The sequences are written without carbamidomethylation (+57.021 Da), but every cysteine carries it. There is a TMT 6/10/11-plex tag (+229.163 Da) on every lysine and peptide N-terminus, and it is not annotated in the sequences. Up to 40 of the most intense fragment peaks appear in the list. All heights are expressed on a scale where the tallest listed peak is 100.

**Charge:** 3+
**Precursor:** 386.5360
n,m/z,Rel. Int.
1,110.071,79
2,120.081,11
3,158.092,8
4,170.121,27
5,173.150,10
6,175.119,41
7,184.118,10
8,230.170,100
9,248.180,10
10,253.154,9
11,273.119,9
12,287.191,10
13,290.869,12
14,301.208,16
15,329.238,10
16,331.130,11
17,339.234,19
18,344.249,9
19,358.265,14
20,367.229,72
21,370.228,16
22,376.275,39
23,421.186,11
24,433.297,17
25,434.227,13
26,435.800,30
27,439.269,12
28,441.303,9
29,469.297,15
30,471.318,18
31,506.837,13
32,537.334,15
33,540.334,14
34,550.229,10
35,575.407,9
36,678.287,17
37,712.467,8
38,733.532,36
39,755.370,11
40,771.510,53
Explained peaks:
- H immonium, 110.071
- y1-NH3, 158.092
- y1, 175.119
- b1++, 184.118
- whole tag, 230.170
- y2-NH3, 273.119
- y6-NH3++, 331.130
- a1, 339.234
- b1, 367.229
- y3, 421.186
- b3, 537.334
- y4, 550.229
- y6, 678.287
Candidate: HLGAEMDR
Match confidence: 99%
Mods: only the fixed ones
Precursor error: -0.0 ppm
Explained intensity: 47%
Bonds covered: 6 of 7
Protein match: Histone-lysine N-methyltransferase 2C (KMT2C, Q8NEZ4)
Position in protein: 519-526
Order taken from the database: M6-D7

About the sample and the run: Origin (species): Homo sapiens. Sample details: material: esophageal biopsy; multiplexed: Barrett's esophagus, paired adjacent normal and non-Barrett's control biopsies. Digestion protease: trypsin. Instrument = Q Exactive HF-X. Where isotope peaks gave a fragment's charge, it was converted to its singly charged m/z.